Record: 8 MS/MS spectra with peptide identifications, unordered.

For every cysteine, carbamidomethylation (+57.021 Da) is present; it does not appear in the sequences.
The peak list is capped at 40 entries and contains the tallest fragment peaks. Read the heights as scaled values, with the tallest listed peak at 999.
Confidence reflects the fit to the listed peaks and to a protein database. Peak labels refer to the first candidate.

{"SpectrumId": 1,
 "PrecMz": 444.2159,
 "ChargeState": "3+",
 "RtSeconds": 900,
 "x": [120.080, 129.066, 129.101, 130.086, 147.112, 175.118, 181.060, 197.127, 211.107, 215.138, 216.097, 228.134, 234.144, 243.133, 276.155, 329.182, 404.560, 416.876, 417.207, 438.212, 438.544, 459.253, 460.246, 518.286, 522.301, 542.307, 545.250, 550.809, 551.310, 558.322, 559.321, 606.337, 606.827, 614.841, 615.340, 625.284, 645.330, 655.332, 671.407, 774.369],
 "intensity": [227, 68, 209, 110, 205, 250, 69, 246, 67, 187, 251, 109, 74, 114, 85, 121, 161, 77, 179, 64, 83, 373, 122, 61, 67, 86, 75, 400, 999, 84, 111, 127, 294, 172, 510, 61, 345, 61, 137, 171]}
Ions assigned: 129.101 y1-18; 130.086 y1-17; 147.112 y1; 276.155 y2; 438.212 precursor-18^3+; 438.544 precursor-17^3+; 518.286 y4; 545.250 y9^2+; 655.332 y5
Interpretation: QIM[+15.9949]DATHIEEK, probability 90%
Backbone bonds with an ion: 5 of 10
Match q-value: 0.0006

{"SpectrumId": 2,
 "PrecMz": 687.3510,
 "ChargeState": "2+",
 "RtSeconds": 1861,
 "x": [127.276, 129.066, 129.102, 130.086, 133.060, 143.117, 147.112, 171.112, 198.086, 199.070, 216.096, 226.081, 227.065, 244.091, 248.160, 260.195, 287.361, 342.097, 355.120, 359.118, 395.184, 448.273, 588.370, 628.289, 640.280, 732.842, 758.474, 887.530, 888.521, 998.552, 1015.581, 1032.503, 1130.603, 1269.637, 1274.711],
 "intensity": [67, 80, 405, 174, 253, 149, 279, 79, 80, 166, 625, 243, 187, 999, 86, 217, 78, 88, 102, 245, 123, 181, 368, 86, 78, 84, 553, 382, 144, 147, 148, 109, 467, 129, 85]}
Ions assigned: 129.102 y1-18; 130.086 y1-17; 143.117 internal-AV-28; 147.112 y1; 171.112 internal-AV; 216.096 a2; 226.081 b2-18; 227.065 b2-17; 244.091 b2; 260.195 y2; 342.097 b3-17; 359.118 b3; 588.370 y5; 758.474 y7; 998.552 y9-17; 1015.581 y9; 1130.603 y10
Interpretation: NEDQEAVNTIIK, probability 99%
Backbone bonds with an ion: 6 of 11
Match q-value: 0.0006

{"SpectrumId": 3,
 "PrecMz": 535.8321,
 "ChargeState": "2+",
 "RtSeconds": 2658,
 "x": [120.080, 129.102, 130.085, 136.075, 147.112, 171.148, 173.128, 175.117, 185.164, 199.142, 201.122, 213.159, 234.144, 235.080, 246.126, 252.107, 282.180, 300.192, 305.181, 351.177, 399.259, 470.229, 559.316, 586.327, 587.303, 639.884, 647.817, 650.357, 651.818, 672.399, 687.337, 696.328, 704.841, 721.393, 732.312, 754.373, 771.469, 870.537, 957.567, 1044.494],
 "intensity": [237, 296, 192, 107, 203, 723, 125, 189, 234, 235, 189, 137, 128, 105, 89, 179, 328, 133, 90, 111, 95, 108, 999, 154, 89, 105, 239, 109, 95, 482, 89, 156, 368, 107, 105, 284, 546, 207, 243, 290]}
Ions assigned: 173.128 a2; 175.117 y1; 201.122 b2; 282.180 b3-18; 300.192 b3; 399.259 b4; 559.316 y5; 672.399 y6; 771.469 y7; 870.537 y8; 957.567 y9
Interpretation: ISVVLPSSLR, probability 99%
Backbone bonds with an ion: 6 of 9
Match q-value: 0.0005

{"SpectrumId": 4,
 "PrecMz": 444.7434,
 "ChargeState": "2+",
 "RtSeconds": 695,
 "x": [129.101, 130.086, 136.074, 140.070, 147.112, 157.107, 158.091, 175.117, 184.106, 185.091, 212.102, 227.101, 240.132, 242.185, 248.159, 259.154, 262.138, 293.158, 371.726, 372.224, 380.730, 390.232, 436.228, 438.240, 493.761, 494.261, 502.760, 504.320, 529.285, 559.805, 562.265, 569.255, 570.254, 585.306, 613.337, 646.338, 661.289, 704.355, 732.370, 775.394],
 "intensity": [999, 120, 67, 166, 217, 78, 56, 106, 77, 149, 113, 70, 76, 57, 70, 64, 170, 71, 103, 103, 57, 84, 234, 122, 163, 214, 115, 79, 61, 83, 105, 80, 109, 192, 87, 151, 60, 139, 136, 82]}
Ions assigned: 157.107 y1-18; 158.091 y1-17; 175.117 y1; 293.158 y6^2+; 436.228 precursor-17^2+; 529.285 b5; 585.306 y6; 732.370 y7
Interpretation: RFPGAQGR, probability 90% or RFQPGQR, probability 5%
More than one peptide fits the precursor and some of the fragments.
Backbone bonds with an ion: 4 of 7
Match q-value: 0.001

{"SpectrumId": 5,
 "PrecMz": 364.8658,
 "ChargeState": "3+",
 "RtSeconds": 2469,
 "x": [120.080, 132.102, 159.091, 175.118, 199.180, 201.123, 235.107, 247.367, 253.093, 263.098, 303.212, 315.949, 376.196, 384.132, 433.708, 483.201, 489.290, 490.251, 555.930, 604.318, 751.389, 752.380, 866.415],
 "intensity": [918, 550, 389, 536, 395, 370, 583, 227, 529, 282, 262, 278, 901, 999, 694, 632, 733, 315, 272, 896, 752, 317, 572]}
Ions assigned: 120.080 imm F; 159.091 imm W; 175.118 y1; 199.180 a2; 303.212 y2; 376.196 y5^2+; 433.708 y6^2+; 489.290 y3; 490.251 y7^2+; 604.318 y4; 751.389 y5; 866.415 y6
Interpretation: ILDFDWKR, probability 99%
Backbone bonds with an ion: 7 of 7
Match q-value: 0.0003

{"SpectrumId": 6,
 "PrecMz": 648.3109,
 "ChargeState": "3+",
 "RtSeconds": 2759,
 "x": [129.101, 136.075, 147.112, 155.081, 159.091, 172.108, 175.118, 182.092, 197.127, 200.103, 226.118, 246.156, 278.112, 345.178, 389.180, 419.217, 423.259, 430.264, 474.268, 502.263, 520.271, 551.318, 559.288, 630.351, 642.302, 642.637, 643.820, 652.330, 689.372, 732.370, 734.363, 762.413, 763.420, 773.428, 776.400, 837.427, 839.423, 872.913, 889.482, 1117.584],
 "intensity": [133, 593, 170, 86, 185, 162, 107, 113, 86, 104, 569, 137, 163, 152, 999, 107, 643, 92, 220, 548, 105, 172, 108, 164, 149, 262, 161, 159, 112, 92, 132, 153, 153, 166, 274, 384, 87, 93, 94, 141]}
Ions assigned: 136.075 imm Y; 159.091 imm W; 172.108 a2; 175.118 y1; 182.092 b2-18; 200.103 b2; 502.263 y8^2+; 559.288 y9^2+; 642.302 precursor-18^3+; 642.637 precursor-17^3+; 643.820 y10-17^2+; 652.330 y10^2+; 689.372 y5; 776.400 y6; 889.482 y7; 1117.584 y9
Interpretation: QAYNYWNNLSHTLYR, probability 99%
Backbone bonds with an ion: 8 of 14
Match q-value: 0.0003

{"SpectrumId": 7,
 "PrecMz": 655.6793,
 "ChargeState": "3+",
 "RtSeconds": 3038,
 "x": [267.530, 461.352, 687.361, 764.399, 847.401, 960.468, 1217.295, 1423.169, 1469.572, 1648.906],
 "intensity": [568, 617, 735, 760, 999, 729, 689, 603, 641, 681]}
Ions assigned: 687.361 y7; 764.399 b6; 847.401 y8; 960.468 y9
Interpretation: M[+15.9949]DKIIFLQICPDGASIK, probability 90%
Backbone bonds with an ion: 4 of 16
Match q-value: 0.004

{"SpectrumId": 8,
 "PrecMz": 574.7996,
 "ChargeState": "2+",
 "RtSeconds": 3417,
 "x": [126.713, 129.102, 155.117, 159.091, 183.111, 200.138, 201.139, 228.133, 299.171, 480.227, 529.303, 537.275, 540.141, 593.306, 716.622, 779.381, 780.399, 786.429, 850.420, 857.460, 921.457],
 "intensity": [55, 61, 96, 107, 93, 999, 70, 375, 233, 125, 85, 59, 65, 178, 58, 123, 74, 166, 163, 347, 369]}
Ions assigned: 129.102 y1-18; 159.091 imm W; 200.138 a2; 201.139 a2 isotope; 228.133 b2; 299.171 b3; 480.227 y3; 593.306 y4; 779.381 y5; 850.420 y6; 857.460 y7-64; 921.457 y7
Interpretation: NLAAWLM[+15.9949]WK, probability 99%
Backbone bonds with an ion: 5 of 8
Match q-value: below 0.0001

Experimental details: The sample under study is from Caenorhabditis elegans. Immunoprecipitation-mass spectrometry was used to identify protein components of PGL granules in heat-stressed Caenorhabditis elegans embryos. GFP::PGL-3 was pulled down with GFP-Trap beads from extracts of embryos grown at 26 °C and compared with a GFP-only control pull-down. Embryo extracts incubated with GFP-Trap beads, washed, boiled in SDS buffer, SDS-PAGE and in-gel digestion; nanoLC (C18, 73-min gradient) on Orbitrap Exploris 480 with FAIMS Pro (CV -45/-65), DDA, label-free quantification. Experimental condition: material: embryos; treatment: heat stress (26 °C); extract: GFP-Trap immunoprecipitation. Protease: trypsin. The instrument was Orbitrap Exploris 480, and the fragmentation method was HCD.